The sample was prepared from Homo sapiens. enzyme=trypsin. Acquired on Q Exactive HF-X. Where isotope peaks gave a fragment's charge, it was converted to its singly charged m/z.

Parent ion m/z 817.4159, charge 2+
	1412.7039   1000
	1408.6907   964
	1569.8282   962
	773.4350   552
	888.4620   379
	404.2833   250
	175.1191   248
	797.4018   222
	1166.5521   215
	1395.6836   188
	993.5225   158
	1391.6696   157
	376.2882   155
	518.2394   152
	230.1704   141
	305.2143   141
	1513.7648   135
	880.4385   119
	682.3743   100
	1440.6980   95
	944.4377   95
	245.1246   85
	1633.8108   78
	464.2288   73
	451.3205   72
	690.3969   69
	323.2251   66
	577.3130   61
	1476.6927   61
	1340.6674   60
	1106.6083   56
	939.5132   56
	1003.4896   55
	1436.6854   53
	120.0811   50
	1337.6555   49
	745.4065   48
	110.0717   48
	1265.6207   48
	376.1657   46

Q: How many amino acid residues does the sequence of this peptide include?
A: Peptide length = 11 residues.

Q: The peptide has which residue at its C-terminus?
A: That is arginine (R).

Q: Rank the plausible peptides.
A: [TMTpro]-VYDDM[Oxidation]ILAMSR - confident, 99%

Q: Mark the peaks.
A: [(773.4350, "y(7)-CH4SO"), (888.4620, "y(8)-CH4SO"), (404.2833, "b(1)"), (175.1191, "y(1)"), (797.4018, "b(4)"), (1166.5521, "y(10)-CH4SO"), (993.5225, "b(6)-CH4SO"), (376.2882, "a(1)"), (305.2143, "cleaved tag"), (880.4385, "b(5)-CH4SO"), (682.3743, "b(3)"), (944.4377, "b(5)"), (245.1246, "y(2)-NH3"), (464.2288, "y(4)"), (690.3969, "y(6)"), (577.3130, "y(5)"), (1106.6083, "b(7)-CH4SO"), (1003.4896, "y(9)-CH4SO"), (376.1657, "y(3)-NH3")]

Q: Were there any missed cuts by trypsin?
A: None were missed.

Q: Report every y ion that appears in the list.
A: y1, y4, y5 and y6.

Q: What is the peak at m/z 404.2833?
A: m/z 404.2833 is assigned as b(1), that is, the first residue (V), charge 1+.

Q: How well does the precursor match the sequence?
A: Since the calculated m/z is 817.4161, the error works out to -0.2 ppm.